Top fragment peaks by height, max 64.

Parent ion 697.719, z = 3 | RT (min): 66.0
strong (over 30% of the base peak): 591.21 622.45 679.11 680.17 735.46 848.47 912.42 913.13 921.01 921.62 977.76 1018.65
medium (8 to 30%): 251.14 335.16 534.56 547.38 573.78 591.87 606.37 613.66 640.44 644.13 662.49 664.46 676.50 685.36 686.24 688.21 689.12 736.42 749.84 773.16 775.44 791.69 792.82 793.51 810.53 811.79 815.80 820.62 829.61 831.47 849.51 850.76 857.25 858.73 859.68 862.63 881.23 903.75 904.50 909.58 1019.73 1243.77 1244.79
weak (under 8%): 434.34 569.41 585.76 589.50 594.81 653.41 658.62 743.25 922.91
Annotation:
mz,ion
335.16,y3 +STK
434.34,y4 +V
547.38,y5 +I
676.50,y6 +E
775.44,y7 +V
904.50,y8 +E
1018.65,y9 +N
573.78,y10 2+ +K
1243.77,y11 +P
622.45,y11 2+
679.11,y12 2+ +L
857.25,y15 2+ +QVE
921.01,y16 2+ +Q
977.76,y17 2+ +L
251.14,b2 +HL
606.37,b5 +QQV
735.46,b6 +E
848.47,b7 +L
594.81,b10 2+ +PKN
773.16,b13 2+ +EVE
829.61,b14 2+ +I
922.91,b16 2+ +VS
589.50,b5-NH3
831.47,b7-NH3
820.62,b14-H2O 2+ or a7
736.42,b6 M+1
849.51,b7 M+1
1019.73,y9 M+1
1244.79,y11 M+1
Assignment: HLQQVELPKNEVEIVSTK
Chance of being right: 0.99
Calculated mass: 2090.1372 Da; Intensity explained: 54%; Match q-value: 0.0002; Protein: Carbamoyl phosphate synthase small chain (carA, P63729); Location: 145-162; Species: Staphylococcus aureus

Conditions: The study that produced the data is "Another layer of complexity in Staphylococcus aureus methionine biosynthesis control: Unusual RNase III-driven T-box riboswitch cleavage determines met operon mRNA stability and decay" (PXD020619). In terms of species, the sample is from Staphylococcus aureus subsp. aureus str. Newman. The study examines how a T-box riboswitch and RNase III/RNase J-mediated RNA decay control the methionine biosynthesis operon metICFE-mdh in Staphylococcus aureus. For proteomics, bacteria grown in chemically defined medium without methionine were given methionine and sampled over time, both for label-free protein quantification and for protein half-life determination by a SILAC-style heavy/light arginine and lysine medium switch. The proteins were cleaved with trypsin. The peptide ions were fragmented by CID. The fragment scans are low resolution (about ±0.5 m/z).